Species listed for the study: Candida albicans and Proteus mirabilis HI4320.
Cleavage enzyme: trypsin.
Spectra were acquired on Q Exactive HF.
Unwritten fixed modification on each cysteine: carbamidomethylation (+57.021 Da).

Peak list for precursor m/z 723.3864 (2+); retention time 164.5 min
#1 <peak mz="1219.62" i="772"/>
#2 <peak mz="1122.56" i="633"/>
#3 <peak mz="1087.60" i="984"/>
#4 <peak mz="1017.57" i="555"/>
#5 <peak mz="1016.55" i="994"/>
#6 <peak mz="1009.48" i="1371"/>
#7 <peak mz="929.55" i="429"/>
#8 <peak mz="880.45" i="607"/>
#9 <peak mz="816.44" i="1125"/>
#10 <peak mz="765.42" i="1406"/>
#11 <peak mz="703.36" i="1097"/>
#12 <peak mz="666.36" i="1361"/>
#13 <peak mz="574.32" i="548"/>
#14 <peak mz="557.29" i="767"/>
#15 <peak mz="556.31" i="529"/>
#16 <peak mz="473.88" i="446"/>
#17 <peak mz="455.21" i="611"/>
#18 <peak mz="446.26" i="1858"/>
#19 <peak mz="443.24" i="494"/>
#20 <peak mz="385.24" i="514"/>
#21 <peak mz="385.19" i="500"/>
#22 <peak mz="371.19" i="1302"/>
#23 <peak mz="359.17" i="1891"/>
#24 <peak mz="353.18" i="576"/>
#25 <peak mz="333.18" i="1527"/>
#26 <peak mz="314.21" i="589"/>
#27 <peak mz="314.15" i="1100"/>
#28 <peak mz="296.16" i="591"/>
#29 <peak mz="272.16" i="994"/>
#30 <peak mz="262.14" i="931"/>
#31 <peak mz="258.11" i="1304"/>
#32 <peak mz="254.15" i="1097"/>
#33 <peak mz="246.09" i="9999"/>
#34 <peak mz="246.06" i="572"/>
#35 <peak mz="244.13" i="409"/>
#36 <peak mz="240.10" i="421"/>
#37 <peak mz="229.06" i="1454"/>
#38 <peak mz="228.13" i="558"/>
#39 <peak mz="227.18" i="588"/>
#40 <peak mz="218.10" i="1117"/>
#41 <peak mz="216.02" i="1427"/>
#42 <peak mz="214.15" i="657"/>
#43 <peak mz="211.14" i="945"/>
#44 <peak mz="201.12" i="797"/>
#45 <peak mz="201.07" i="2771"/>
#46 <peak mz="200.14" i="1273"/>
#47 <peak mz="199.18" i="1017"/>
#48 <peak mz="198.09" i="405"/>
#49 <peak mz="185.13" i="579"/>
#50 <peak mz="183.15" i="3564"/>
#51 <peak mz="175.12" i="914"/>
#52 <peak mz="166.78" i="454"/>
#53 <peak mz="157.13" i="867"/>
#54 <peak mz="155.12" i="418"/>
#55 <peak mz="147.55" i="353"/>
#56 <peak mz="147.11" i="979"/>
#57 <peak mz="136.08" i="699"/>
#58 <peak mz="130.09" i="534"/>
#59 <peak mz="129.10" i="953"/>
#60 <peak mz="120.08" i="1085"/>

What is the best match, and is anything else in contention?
{"MNIASLLEQIADK": "high"}

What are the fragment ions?
129.10 is y1-H2O; 130.09 is y1-NH3; 147.11 is y1; 157.13 is internal-IA-CO; 185.13 is internal-IA; 199.18 is internal-LL-CO; 200.14 is internal-NI-CO; 201.12 is internal-SL; 218.10 is a2; 227.18 is internal-LL; 228.13 is internal-NI; 229.06 is b2-NH3; 240.10 is internal-EQ-H2O; 244.13 is y2-H2O; 246.09 is b2; 254.15 is internal-IAS-H2O; 258.11 is internal-EQ; 262.14 is y2; 272.16 is internal-IAS; 314.21 is internal-SLL; 333.18 is y3; 353.18 is internal-LEQ-H2O; 359.17 is b3; 371.19 is internal-LEQ; 385.24 is internal-IASL; 446.26 is y4; 556.31 is y5-H2O; 557.29 is y5-NH3; 574.32 is y5; 703.36 is y6; 816.44 is y7; 929.55 is y8; 1016.55 is y9; 1087.60 is y10

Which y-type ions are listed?
y1, y2, y3, y4, y5, y6, y7, y8, y9 and y10.